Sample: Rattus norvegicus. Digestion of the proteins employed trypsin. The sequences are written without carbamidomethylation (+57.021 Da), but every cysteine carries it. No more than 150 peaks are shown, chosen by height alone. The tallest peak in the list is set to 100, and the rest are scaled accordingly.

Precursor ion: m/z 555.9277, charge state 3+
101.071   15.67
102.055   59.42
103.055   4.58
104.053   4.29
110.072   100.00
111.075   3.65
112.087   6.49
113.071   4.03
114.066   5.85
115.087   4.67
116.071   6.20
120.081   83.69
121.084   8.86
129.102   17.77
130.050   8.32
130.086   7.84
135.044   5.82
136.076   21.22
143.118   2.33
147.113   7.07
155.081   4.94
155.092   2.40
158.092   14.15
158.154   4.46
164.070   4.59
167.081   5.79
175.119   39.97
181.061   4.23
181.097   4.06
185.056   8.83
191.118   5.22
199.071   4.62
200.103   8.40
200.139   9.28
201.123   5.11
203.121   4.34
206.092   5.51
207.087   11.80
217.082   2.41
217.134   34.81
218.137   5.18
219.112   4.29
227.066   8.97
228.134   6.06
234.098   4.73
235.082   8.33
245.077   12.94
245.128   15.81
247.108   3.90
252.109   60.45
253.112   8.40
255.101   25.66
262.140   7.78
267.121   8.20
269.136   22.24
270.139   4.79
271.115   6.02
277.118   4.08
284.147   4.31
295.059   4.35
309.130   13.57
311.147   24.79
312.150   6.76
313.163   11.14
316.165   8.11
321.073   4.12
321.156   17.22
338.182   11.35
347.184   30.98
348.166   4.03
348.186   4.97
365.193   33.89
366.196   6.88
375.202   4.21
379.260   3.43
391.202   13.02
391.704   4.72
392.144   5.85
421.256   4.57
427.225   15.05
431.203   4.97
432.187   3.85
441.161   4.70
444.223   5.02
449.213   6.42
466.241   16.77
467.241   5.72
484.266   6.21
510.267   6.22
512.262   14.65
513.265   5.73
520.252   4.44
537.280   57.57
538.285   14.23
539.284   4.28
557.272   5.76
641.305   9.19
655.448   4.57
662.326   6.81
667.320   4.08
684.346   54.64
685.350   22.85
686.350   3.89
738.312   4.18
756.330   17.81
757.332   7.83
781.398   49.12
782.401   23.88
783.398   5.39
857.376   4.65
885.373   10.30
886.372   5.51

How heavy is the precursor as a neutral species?
1664.761 Da, found by subtracting 1.00728 from the m/z and multiplying the difference by 3.

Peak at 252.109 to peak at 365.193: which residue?
A difference of 113.084 is observed; it matches leucine or isoleucine (L/I), residue mass 113.084.

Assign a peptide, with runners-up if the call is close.
  HNLFEDEPFAQYR, almost certain, 99%

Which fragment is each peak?
imm. Q 101.07; imm. E 102.06; imm. H 110.07; imm. H 13C 111.08; imm. R-NH3 112.09; imm. F 120.08; imm. F 13C 121.08; imm. Y 136.08; y1-NH3 158.09; y1 175.12; int FA-CO 191.12; int AQ 200.10; int NL-CO 200.14; int ED-CO 217.08; int PF-CO 217.13; int PF-CO 13C 218.14; int FA 219.11; int ED-H2O 227.07; int NL 228.13; b2-H2O 234.10; b2-NH3 235.08; int ED 245.08; int PF 245.13; b2 252.11; b2 13C 253.11; int FE 277.12; int PFA 316.17; b5++ 321.16; y2 338.18; b3-H2O 347.18; b3-NH3 348.17; b3-H2O 13C 348.19; b3 365.19; b3 13C 366.20; int NLF 375.20; y6++ 391.20; y6++ 13C 391.70; int FED 392.14; int PFAQ 444.22; y3-NH3 449.21; y3 466.24; y3 13C 467.24; a4 484.27; b4 512.26; b4 13C 513.27; y4-NH3 520.25; y4 537.28; y4 13C 538.29; y4 13C2 539.28; b5 641.31; y5-NH3 667.32; y5 684.35; y5 13C 685.35; y5 13C2 686.35; b6 756.33; b6 13C 757.33; y6 781.40; y6 13C 782.40; y6 13C2 783.40; a7 857.38; b7 885.37; b7 13C 886.37